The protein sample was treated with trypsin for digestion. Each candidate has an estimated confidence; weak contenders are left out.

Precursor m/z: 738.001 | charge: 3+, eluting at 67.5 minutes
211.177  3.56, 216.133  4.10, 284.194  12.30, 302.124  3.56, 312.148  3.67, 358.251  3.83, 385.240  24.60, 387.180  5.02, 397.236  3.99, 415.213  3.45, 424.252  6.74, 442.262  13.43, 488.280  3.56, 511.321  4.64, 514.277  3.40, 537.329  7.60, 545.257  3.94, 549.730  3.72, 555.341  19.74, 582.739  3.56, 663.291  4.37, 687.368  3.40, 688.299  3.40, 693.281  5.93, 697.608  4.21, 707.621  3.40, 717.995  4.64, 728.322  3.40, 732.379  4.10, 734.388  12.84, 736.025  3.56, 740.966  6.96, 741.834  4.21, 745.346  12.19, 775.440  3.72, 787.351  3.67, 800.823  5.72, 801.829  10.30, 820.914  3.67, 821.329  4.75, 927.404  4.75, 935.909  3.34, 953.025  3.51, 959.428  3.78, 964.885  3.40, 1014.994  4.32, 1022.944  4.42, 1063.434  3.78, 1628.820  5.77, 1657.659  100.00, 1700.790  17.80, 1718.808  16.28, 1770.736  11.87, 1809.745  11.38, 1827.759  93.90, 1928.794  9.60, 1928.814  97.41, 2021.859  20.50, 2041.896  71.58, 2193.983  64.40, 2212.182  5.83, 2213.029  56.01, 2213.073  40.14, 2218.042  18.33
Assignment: GILTGLGTDGYTHDMMESWK
Confidence in the match: 0.90
Modifications: none
Theoretical neutral mass: 2210.9976 Da
Backbone bonds with an ion: 8 of 19
Observed mass: 2210.981 Da
Peaks accounted for: b3 284.19, b4 385.24, b5-H2O 424.25, b5 442.26, b6-H2O 537.33, b6 555.34, y9^2 582.74, y5-NH3 663.29, y13^2 800.82, y8 1063.43, y14 1657.66, y15 1770.74, y16-H2O 1809.75, y16 1827.76, y17 1928.81, y18 2041.90